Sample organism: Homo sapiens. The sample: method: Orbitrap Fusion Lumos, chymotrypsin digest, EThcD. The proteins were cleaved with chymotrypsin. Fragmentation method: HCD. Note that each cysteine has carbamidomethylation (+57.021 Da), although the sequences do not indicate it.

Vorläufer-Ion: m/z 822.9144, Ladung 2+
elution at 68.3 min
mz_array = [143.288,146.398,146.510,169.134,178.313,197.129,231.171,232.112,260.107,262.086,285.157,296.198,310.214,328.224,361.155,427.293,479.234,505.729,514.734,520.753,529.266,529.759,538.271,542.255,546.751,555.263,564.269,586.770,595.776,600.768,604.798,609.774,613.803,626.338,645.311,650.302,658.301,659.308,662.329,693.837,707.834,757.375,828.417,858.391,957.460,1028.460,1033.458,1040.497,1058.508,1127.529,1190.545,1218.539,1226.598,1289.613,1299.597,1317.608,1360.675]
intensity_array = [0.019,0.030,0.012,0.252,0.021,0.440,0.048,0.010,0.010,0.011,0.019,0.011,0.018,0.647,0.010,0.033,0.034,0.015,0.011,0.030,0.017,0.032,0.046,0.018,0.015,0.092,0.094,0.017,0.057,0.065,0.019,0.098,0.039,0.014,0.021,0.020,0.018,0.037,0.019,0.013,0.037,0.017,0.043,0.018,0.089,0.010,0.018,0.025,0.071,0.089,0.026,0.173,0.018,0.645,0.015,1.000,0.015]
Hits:
- VGQGGARMAETCVPVL: 99%
Calculated monoisotopic mass: 1643.8123 Da; Precursor mass error: +1.2 ppm; Backbone bonds with an ion: 9 of 15; Protein: Uromodulin (UMOD, P07911); Residues: 206-221; Protein's organism: Homo sapiens
Labelled peaks: 1317.608 (b13) | 328.224 (y3) | 1289.613 (a13) | 197.129 (internal VP) | 169.134 (internal VP-CO) | 1218.539 (b12) | 609.774 (b12^2) | 957.460 (b10) | 1058.508 (b11) | 600.768 (b12-H2O^2) | 231.171 (y2) | 828.417 (b9) | 659.308 (b13^2) | 707.834 (b14^2) | 479.234 (b10^2) | 427.293 (y4) | 529.759 (b11^2) | 520.753 (b11-H2O^2) | 1190.545 (a12) | 1040.497 (b11-H2O) | 650.302 (b13-H2O^2) | 285.157 (b3) | 310.214 (y3-H2O) | 757.375 (b8) | 1360.675 (y13) | 1299.597 (b13-H2O) | 626.338 (b7) | 296.198 (internal VPV) | 262.086 (internal TC) | 361.155 (internal TCV) | 232.112 (internal CV-CO) | 260.107 (internal CV)